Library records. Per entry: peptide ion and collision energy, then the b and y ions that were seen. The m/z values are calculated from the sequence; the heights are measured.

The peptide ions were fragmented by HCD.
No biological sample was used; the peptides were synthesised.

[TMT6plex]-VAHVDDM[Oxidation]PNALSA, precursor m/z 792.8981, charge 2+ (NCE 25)
#1 177.0870   2% (y2)
#2 329.2386   1% (b1)
#3 400.2757   2% (b2)
#4 433.7321   2% (b6++)
#5 475.2511   2% (y5)
#6 507.2498   13% (b7++)
#7 537.3347   3% (b3)
#8 555.7762   1% (b8++)
#9 572.3038   9% (y6)
#10 612.7977   40% (b9++)
#11 636.4031   4% (b4)
#12 648.3162   100% (b10++)
#13 704.8583   31% (b11++)
#14 719.3392   1% (y7)
#15 748.3743   12% (b12++)
#16 751.4300   3% (b5)
#17 866.4570   7% (b6)
#18 1013.4924   16% (b7)

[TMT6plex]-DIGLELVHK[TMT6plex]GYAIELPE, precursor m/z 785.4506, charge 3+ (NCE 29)
#1 245.1132   100% (y2)
#2 345.1971   9% (b1)
#3 358.1973   9% (y3)
#4 458.2812   1% (b2)
#5 515.3027   3% (b3)
#6 553.8240   3% (b8++)
#7 628.3867   3% (b4)
#8 732.4529   19% (b9++)
#9 757.4293   12% (b5)
#10 760.9637   3% (b10++)
#11 842.4954   13% (b11++)
#12 870.5134   6% (b6)
#13 878.0139   18% (b12++)
#14 934.5559   16% (b13++)
#15 969.5818   10% (b7)
#16 999.0772   69% (b14++)
#17 1005.5773   3% (y16++)
#18 1055.6193   57% (b15++)

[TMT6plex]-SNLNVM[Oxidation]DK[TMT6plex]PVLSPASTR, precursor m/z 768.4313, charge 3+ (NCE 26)
#1 175.1190   6% (y1)
#2 642.8955   100% (y10++)
#3 688.8840   25% (b8++)
#4 786.9446   6% (b10++)
#5 843.4866   6% (b11++)
#6 887.0027   6% (b12++)
#7 927.5258   19% (y9)
#8 1019.5029   25% (b7)

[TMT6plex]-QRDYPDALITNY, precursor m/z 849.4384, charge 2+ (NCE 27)
#1 182.0812   3% (y1)
#2 296.1241   20% (y2)
#3 358.2288   3% (b1)
#4 397.1718   20% (y3)
#5 502.7536   77% (b6++)
#6 510.2558   5% (y4)
#7 514.3299   3% (b2)
#8 538.2722   27% (b7++)
#9 594.8141   94% (b8++)
#10 623.3399   2% (y5)
#11 629.3568   57% (b3)
#12 651.3562   100% (b9++)
#13 694.3770   5% (y6)
#14 701.8801   67% (b10++)
#15 758.9015   66% (b11++)
#16 792.4202   12% (b4)
#17 906.4567   4% (y8)
#18 1004.4999   37% (b6)
#19 1069.5200   16% (y9)
#20 1075.5370   15% (b7)
#21 1188.6211   42% (b8)
#22 1301.7051   45% (b9)
#23 1340.6481   2% (y11)
#24 1402.7528   11% (b10)
#25 1516.7958   1% (b11)

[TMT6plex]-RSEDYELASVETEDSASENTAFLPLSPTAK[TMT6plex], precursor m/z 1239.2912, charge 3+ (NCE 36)
#1 323.2103   4% (y4++)
#2 359.1901   2% (b4++)
#3 366.7263   2% (y5++)
#4 376.2757   17% (y1)
#5 386.2713   2% (b1)
#6 447.3128   11% (y2)
#7 471.7947   3% (y7++)
#8 505.2430   3% (b6++)
#9 528.3367   1% (y8++)
#10 548.3605   6% (y3)
#11 561.7851   2% (b7++)
#12 597.3036   4% (b8++)
#13 602.3459   2% (b3)
#14 640.8196   5% (b9++)
#15 645.4133   59% (y4)
#16 690.3538   2% (b10++)
#17 717.3729   20% (b4)
#18 732.4453   33% (y5)
#19 754.8751   8% (b11++)
#20 805.3990   2% (b12++)
#21 845.5294   9% (y6)
#22 869.9203   4% (b13++)
#23 880.4362   2% (b5)
#24 927.4338   21% (b14++)
#25 942.5822   100% (y7)
#26 970.9498   7% (b15++)
#27 1006.4683   6% (b16++)
#28 1009.4788   9% (b6)
#29 1049.9844   5% (b17++)
#30 1055.6663   16% (y8)
#31 1114.5056   7% (b18++)
#32 1122.5629   7% (b7)
#33 1171.5271   13% (b19++)
#34 1193.6000   10% (b8)
#35 1202.7346   9% (y9)
#36 1218.6208   1% (y21++)
#37 1222.0509   8% (b20++)
#38 1257.5695   11% (b21++)
#39 1273.7717   5% (y10)
#40 1280.6320   6% (b9)
#41 1331.1038   8% (b22++)
#42 1374.8195   2% (y11)
#43 1379.7004   7% (b10)
#44 1387.6458   1% (b23++)
#45 1508.7430   4% (b11)
#46 1738.8333   2% (b13)
#47 1853.8602   1% (b14)